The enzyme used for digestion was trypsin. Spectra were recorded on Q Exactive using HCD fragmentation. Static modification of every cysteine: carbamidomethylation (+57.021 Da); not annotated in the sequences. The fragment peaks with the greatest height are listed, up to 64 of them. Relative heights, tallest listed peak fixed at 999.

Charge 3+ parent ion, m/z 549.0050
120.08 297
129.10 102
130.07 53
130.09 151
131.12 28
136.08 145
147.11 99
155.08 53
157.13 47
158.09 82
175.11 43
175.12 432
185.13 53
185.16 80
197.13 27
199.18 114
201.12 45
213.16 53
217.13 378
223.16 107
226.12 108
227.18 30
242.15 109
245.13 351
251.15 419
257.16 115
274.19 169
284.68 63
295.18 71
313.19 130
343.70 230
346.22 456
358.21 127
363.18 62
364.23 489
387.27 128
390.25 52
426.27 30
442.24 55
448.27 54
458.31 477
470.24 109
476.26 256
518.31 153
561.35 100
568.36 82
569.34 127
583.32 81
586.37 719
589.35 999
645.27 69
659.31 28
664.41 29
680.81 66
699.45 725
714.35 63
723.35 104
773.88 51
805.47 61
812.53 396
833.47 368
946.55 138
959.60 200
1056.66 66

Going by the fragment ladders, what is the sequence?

Given a precursor m/z of 549.0050 and a charge of 3+, the neutral mass equals 1643.993 Da.

y series, read from the C-terminus, beginning at water plus a proton (19.018):
y1 175.12: +156.10 = R
y2 274.19: +99.07 = V
y3 387.27: +113.08 = L/I
y4 458.31: +71.04 = A
y5 586.37: +128.06 = Q
y6 699.45: +113.08 = L/I
y7 812.53: +113.08 = L/I
y8 959.60: +147.07 = F
y9 1056.66: +97.06 = P
Beyond the last y ion, up to the whole peptide (MH+): 588.34 = an open gap

For the b series, read from the N-terminus and start from a proton (1.007):
b2 251.15: +250.14 = a gap that fits H + L/I (order open)
b3 364.23: +113.08 = L/I
b5 518.31: +154.08 = a gap that fits G + P (order open)
b6 589.35: +71.04 = A
b8 833.47: +244.12 = a gap that fits F + P, or L/I + M (order open)
b9 946.55: +113.08 = L/I

Sequence with mass gaps: (250.14 Da)L(154.08 Da)APFLLQALVR. L stands for leucine or isoleucine, which have the same mass.

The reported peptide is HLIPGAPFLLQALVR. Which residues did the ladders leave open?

Gap 250.14 -> HL (250.143)
Gap 154.08 -> PG (154.074)
Total: 1643.988 Da calculated, 1643.993 Da from the precursor.

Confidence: almost certain
Interpreted peaks: 120.08 (immonium F), 155.08 (int(PG)), 157.13 (int(AL-CO)), 158.09 (y1-NH3), 175.12 (y1), 185.13 (int(AL)), 185.16 (int(LV-CO)), 199.18 (int(LI-CO)), 213.16 (int(LV)), 217.13 (int(PF-CO)), 223.16 (a2), 226.12 (int(PGA)), 227.18 (int(LI)), 242.15 (int(LQ)), 245.13 (int(PF)), 251.15 (b2), 257.16 (y2-NH3), 274.19 (y2), 295.18 (b6++), 313.19 (int(LQA)), 343.70 (b7++), 346.22 (b3-H2O), 358.21 (int(PFL)), 364.23 (b3), 387.27 (y3), 426.27 (int(LLQA)), 458.31 (y4), 470.24 (int(PGAPF)), 518.31 (b5), 561.35 (a6), 569.34 (y5-NH3), 583.32 (int(PGAPFL)), 586.37 (y5), 589.35 (b6), 699.45 (y6), 805.47 (a8), 812.53 (y7), 833.47 (b8), 946.55 (b9), 959.60 (y8), 1056.66 (y9)